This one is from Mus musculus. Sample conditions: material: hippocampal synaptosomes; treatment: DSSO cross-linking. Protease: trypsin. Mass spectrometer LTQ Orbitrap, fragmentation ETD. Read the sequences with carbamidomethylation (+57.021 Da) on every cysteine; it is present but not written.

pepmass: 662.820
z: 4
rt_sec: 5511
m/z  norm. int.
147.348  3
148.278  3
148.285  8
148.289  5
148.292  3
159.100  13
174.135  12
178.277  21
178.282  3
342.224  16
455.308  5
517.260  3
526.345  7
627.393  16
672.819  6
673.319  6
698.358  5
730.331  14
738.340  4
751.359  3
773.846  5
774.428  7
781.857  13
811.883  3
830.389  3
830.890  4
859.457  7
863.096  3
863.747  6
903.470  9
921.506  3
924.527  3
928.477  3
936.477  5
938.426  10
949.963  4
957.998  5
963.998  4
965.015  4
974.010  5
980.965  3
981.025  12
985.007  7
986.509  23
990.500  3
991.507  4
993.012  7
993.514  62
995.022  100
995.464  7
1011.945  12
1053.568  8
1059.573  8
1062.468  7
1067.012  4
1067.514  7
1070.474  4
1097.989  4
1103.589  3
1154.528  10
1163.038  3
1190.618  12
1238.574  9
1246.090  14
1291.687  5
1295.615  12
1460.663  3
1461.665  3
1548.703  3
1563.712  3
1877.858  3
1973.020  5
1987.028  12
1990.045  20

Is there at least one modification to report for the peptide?
Yes, the peptide carries oxidation on M7.

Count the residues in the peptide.
The peptide is 23 residues long.

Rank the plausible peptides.
RAPLATM(+15.99)ESLSDTESLYSFDSRR (secure, 99%)

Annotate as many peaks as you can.
627.393 (c6), 342.224 (c3), 1246.090 (c22^2+), 730.331 (z12^2+), 159.100 (z1), 1190.618 (c11), 1011.945 (z17^2+), 174.135 (c1), 938.426 (z16^2+), 1154.528 (z20^2+), 1238.574 (z22^2+), 903.470 (c8), 526.345 (c5), 1067.514 (c19^2+ isotope), 774.428 (c7), 1062.468 (z18^2+), 673.319 (z11^2+ isotope), 672.819 (z11^2+), 455.308 (c4), 773.846 (z13^2+), 830.890 (z14^2+ isotope), 1097.989 (z19^2+), 991.507 (c9 isotope), 949.963 (c17^2+), 1067.012 (c19^2+), 751.359 (z6), 990.500 (c9), 1103.589 (c10), 517.260 (z4), 830.389 (z14^2+), 1461.665 (z12+H isotope), 1460.663 (z12+H), 811.883 (c15^2+)

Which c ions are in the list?
c1, c3, c4, c5, c6, c7, c8, c9, c10, c11, c15, c17, c19 and c22.

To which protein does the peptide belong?
Diacylglycerol lipase-alpha (Dagla, Q6WQJ1), residues 776 to 798.